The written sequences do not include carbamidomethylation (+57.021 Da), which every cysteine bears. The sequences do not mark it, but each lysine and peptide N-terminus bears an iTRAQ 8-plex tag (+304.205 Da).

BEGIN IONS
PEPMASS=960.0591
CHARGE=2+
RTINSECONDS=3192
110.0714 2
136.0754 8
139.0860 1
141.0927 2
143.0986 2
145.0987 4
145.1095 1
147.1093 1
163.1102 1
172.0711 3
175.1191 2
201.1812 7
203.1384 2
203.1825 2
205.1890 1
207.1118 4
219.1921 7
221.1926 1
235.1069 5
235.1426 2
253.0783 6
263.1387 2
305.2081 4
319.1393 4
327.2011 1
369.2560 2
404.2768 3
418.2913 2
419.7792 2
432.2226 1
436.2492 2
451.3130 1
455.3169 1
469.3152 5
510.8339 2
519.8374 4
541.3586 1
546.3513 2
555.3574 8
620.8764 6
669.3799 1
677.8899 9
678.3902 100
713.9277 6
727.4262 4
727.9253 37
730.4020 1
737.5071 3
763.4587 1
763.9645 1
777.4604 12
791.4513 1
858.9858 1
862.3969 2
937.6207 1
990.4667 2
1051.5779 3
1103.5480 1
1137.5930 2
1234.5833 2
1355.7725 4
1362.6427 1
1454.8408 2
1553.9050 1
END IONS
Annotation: 136.08 = immonium Y, 203.14 = y_2, 207.11 = internal-YA-CO, 235.11 = internal-YA, 235.14 = internal-VY-CO, 263.14 = internal-VY, 305.21 = whole tag, 620.88 = b_6++, 669.38 = b_7-H2O++, 678.39 = b_7++, 727.93 = b_8++, 737.51 = b_1, 777.46 = b_9++, 858.99 = b_10++, 937.62 = b_3, 1355.77 = b_7, 1454.84 = b_8, 1553.91 = b_9
Putative peptide: KTVTAMDVVYAL
P(correct): 99%
Modifications: only the fixed ones | Intensity explained: 61% | Backbone bonds with an ion: 7 of 11 | Neutral mass: 1918.104 Da | Order taken from the database: T2-V3, T4-M6, A11-L12

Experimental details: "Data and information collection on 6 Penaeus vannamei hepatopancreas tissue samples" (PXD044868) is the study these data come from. Taxon: Penaeus vannamei. Recorded for this sample: material: hepatopancreas; treatment: white spot syndrome virus infection; time: 12 h post infection. Enzymatic digestion was performed using trypsin. The instrument in this experiment was Q Exactive HF.